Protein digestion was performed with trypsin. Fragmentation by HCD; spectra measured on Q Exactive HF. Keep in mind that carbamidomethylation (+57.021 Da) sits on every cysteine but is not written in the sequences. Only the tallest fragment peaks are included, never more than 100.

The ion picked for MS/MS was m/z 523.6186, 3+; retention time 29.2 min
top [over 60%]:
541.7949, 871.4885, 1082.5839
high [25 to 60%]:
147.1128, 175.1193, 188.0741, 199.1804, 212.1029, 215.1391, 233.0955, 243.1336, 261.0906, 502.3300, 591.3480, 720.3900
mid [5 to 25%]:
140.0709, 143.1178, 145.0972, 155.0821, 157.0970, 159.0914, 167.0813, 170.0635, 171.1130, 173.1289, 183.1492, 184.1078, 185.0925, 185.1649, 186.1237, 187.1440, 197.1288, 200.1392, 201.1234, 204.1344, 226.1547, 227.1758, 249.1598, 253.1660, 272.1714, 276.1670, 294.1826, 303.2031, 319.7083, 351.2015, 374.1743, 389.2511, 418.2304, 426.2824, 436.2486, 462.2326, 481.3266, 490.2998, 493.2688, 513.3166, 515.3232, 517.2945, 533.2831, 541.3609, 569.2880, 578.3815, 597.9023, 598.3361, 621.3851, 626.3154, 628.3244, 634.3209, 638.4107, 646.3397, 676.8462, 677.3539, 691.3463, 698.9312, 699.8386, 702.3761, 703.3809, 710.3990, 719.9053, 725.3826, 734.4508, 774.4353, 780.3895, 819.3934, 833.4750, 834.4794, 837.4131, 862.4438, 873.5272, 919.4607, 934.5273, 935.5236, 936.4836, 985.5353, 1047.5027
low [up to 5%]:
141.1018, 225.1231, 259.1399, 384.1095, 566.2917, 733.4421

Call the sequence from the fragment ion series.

The precursor, m/z 523.6186 with charge state 3+, has neutral mass 1567.834 Da.

y series (read from the C-terminus; start 19.018, water plus a proton):
y1 147.1128: +128.0950 = K
y 303.2031: +156.0903 = perhaps R, or G + V (order unknown)
y 418.2304: +115.0273 = D
y 517.2945: +99.0641 = V
y 646.3397: +129.0452 = E
y 774.4353: +128.0956 = K
y 871.4885: +97.0532 = P
y 985.5353: +114.0468 = N
y 1082.5839: +97.0486 = P
MH+ - last y ion: 486.26 = residues not identified by this step

Reading from the N-terminal end, the b series starts at a proton (1.007):
b2 261.0906: +260.0833 = perhaps E + M (order unknown)
b3 374.1743: +113.0837 = L/I

Across the two ladders, b 374.1743 to the complement of y 1082.5839: 113.09 = L/I

Result: [260.0833 Da]LLPNPKEVD[156.0903 Da]K, incomplete where a mass is shown. Read L as L or I.

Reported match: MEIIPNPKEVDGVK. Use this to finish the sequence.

260.0833: ME, 260.083 by calculation
156.0903: GV, 156.090 by calculation
The whole peptide comes to 1567.828 Da, against 1567.834 measured.

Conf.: 0.98
Assignments: y10^2+ = 541.79; y8 = 871.49; y10 = 1082.58; a2 = 233.10; b2 = 261.09; y1 = 147.11; y3 = 303.20; y11^2+ = 598.34; y8^2+ = 436.25; y6 = 646.34; y10-NH3^2+ = 533.28; y9 = 985.54; b3 = 374.17; y9^2+ = 493.27; y5 = 517.29; y13-H2O^2+ = 710.40; y7 = 774.44; y6-H2O = 628.32; int PKEVDG = 626.32; y4 = 418.23; int PNPKE = 566.29